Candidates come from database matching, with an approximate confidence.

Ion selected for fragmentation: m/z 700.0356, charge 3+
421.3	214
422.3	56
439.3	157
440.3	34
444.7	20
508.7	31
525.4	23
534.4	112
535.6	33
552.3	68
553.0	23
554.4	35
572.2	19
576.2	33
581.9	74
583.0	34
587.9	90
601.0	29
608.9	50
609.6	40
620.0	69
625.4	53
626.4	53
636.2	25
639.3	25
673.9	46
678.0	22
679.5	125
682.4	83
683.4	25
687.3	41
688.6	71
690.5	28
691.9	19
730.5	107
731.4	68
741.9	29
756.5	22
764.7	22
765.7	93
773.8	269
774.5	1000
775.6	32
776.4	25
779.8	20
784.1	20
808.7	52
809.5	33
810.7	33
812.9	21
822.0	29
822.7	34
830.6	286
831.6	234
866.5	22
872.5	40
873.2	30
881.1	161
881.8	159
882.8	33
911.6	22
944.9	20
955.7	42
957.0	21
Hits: not identified
Precursor neutral mass: 2097.085 Da

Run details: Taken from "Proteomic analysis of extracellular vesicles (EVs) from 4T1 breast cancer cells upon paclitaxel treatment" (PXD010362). Sample source (organism): Mus musculus. Sample conditions: strain: 4T1; material: extracellular vesicles; treatment: vehicle (cremophor); time: 72 h; medium: EV-depleted medium with 5% FBS. Source instrument: LTQ Orbitrap Elite. MS2 resolution: low (0.5 m/z tolerance).